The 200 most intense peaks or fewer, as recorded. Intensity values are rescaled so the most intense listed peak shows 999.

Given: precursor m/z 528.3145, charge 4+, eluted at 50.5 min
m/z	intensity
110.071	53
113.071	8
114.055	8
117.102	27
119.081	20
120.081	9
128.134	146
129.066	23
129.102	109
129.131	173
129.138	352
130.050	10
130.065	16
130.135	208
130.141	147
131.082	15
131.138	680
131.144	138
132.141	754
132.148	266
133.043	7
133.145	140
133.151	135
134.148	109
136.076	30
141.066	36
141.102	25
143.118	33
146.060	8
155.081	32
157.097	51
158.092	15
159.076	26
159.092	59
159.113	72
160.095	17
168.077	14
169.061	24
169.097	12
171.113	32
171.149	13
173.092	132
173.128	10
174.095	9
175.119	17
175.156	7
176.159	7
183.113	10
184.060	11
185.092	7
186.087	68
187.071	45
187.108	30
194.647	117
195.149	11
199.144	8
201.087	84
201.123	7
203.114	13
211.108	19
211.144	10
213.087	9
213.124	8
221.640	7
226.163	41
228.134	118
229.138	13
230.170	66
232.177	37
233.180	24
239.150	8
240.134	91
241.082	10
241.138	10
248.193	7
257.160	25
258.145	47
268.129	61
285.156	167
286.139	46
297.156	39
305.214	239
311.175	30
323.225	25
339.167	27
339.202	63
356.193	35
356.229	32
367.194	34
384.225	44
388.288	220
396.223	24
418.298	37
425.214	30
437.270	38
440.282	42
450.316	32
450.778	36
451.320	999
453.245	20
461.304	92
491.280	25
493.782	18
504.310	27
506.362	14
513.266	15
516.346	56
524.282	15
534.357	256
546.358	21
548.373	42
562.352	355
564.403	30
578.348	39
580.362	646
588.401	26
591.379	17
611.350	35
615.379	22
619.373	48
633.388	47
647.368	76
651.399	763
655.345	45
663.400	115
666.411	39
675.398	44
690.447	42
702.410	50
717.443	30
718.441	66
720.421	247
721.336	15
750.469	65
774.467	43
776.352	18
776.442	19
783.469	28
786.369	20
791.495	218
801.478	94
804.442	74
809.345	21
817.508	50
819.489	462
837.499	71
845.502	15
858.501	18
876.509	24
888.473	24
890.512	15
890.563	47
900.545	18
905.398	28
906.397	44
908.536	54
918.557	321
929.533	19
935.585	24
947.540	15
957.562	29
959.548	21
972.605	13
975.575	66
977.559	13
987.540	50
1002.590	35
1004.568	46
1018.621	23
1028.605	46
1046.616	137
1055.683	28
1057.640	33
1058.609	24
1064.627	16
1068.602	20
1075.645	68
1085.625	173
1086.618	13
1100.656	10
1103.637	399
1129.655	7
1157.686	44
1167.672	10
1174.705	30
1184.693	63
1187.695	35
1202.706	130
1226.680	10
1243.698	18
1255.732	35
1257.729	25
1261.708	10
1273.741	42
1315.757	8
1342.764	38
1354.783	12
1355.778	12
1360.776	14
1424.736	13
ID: TK[TMTpro]EGVVQGVASVAEK[TMTpro]
Confidence: 0.99
PTMs: a TMTpro tag on K2 and a TMTpro tag on K15 | Molecular formula: C80[13C]14H162N20[15N]4O29 | Error: -0.1 ppm | Matched intensity: 77% | Source protein: Beta-synuclein (Sncb, Q63754) | Protein positions: 44-58 | Observed mass: 2109.229 Da | Order not fixed by the main ion series: T1-K2
Identified fragments: y1 = 451.32, y3 = 651.40, reporter ion = 132.14, reporter ion = 131.14, y2 = 580.36, b5 = 819.49, b8 = 1103.64, y2-H2O = 562.35, reporter ion = 129.14, b6 = 918.56, reporter ion = 132.15, b2 = 534.36, b4 = 720.42, tag ion = 305.21, a5 = 791.50, reporter ion = 130.14, reporter ion = 129.13, b8-H2O = 1085.63, internal VQG = 285.16, reporter ion = 130.14, reporter ion = 128.13, reporter ion = 133.15, reporter ion = 131.14, b7 = 1046.62, reporter ion = 133.15, internal AE-CO = 173.09, b9 = 1202.71, internal VQ = 228.13, b3 = 663.40, reporter ion = 134.15, internal GV-CO = 129.10, b5-H2O = 801.48, internal VAS-H2O = 240.13, internal AE = 201.09, internal SV-CO = 159.11, y5 = 837.50, internal QG = 186.09, a8 = 1075.65, internal K[TMTpro]EGV = 718.44, y4 = 750.47, b9-H2O = 1184.69, internal EGV-H2O = 268.13, b2-H2O = 516.35, y6 = 908.54, internal GV = 157.10, b4-H2O = 702.41, internal K[TMTpro]EG = 619.37, y3-H2O = 633.39, a6 = 890.56, internal VAS = 258.15, internal EGV = 286.14, b7-H2O = 1028.61, internal EG = 187.07, internal GVVQ = 384.23, b10 = 1273.74, y1++ = 226.16, b11-H2O = 1342.76, internal AS-H2O = 141.07, b6-H2O++ = 450.78, internal QGVA = 356.19, b10-H2O = 1255.73, internal VA-CO = 143.12, internal VA = 171.11, a9 = 1174.71, internal SV = 187.11, y7++ = 504.31, internal AS = 159.08, internal EG-H2O = 169.06, a7 = 1018.62, b6-H2O = 900.55, y8 = 1064.63, internal AS-CO = 131.08, internal QG-CO = 158.09, b11 = 1360.78, a2 = 506.36, internal VV-CO = 171.15, internal VQ isotope = 229.14, internal SV-H2O = 169.10, internal VAS-H2O isotope = 241.14, internal AE-CO isotope = 174.10, internal VV = 199.14

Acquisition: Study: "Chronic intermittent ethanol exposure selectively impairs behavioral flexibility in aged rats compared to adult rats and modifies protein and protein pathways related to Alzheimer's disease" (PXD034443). Sample origin: Rattus norvegicus. The sample: material: hippocampus; time: aged (70 weeks old at start); tmt mix: ethanol gavage and water gavage rats; fraction: 23. Enzyme: trypsin. Instrument = Q Exactive HF.